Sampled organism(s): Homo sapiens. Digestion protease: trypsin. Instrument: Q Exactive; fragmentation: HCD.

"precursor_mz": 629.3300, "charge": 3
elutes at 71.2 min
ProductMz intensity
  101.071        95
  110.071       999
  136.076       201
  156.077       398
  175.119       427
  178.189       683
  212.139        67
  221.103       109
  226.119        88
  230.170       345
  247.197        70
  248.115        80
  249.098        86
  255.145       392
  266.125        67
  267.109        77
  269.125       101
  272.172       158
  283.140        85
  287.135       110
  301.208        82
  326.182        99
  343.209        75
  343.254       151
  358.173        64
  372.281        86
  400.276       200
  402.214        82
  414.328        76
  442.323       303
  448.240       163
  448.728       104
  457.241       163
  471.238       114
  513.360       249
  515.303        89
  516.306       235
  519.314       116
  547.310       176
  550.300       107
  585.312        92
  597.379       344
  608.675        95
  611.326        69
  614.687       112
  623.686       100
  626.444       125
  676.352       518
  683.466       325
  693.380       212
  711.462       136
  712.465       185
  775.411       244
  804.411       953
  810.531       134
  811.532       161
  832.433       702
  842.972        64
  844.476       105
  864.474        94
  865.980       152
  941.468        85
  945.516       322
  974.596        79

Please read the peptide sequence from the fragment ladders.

The neutral mass is 1884.968 Da for the 3+ precursor at m/z 629.3300.

y series read C-terminus first; origin at water plus a proton (19.018):
y1 175.119: +156.101 = R
y? 550.300: +375.181 = a gap of unknown composition
y? 775.411: +225.111 = possibly P + Q (order not shown)
y? 832.433: +57.022 = G
y? 945.516: +113.083 = L/I
MH+ exceeds the last y ion by 940.46, corresponding to a gap of unknown composition

Take a proton (1.007) as the start and read the b series from the N-terminus:
b? 448.240: +447.233 = possibly A + M(+15.99), or M + S, after taking off the terminal +229.16 (order not shown)
b? 547.310: +99.070 = V
b? 676.352: +129.042 = E
b? 804.411: +128.059 = Q
b? 941.468: +137.057 = H

From these steps alone: [447.233]VEQHLG[225.111][375.181]R. Each L may be isoleucine.

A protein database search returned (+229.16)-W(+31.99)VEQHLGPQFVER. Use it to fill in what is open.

Gap 447.233 -> (+229.16)-W(+31.99) (447.232)
Gap 225.111 -> PQ (225.111)
Gap 375.181 -> FVE (375.179)
The whole peptide comes to 1884.969 Da, against 1884.968 measured.

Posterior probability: 90%
Fragment assignments: Imm-Q at 101.071 | Imm-H at 110.071 | y1 at 175.119 | tag ion at 230.170 | int. GPQ at 283.140 | y2-NH3 at 287.135 | b1 at 448.240 | b5++ at 471.238 | a2 at 519.314 | b2 at 547.310 | y4 at 550.300 | b3 at 676.352 | y6 at 775.411 | b4 at 804.411 | y7 at 832.433 | b5 at 941.468 | y8 at 945.516